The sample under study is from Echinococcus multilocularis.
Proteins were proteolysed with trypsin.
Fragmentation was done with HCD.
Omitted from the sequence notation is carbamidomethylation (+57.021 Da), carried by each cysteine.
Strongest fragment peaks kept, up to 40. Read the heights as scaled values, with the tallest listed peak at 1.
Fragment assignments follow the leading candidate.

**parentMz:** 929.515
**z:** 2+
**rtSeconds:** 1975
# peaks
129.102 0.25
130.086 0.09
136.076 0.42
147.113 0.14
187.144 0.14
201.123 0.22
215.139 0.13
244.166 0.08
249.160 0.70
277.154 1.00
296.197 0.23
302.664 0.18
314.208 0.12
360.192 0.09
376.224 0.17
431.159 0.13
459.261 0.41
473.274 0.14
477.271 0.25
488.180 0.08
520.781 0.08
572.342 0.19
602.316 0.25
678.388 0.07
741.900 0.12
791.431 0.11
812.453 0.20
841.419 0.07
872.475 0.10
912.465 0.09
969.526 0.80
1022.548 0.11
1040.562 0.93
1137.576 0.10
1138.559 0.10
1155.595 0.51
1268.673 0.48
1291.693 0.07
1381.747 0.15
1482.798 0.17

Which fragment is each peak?
y1-H2O: 129.102
y1-NH3: 130.086
immonium Y: 136.076
y1: 147.113
int TI-CO: 187.144
int VT: 201.123
int TI: 215.139
a2: 249.160
b2: 277.154
int LVT-H2O: 296.197
int LVT: 314.208
b3: 376.224
b4-H2O: 459.261
b4: 477.271
y9++: 520.781
b5-H2O: 572.342
y5: 678.388
y13++: 741.900
y14++: 791.431
y7: 872.475
y8: 969.526
y9-H2O: 1022.548
y9: 1040.562
y10-H2O: 1137.576
y10-NH3: 1138.559
y10: 1155.595
y11: 1268.673
y12: 1381.747
y13: 1482.798

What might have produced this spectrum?
YLVTIIDAPGHRDFIK
Confidence: high, 99%

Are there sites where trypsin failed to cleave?
missed=1; after R12.

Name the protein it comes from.
Elongation factor 1-alpha (EmuJ_000982200, A0A068YIV7), residues 112 to 127; the same sequence is also encoded elsewhere (other genes: 1).

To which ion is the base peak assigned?
mz=277.154; ion=b2; description=the first 2 residues (YL), charge 1+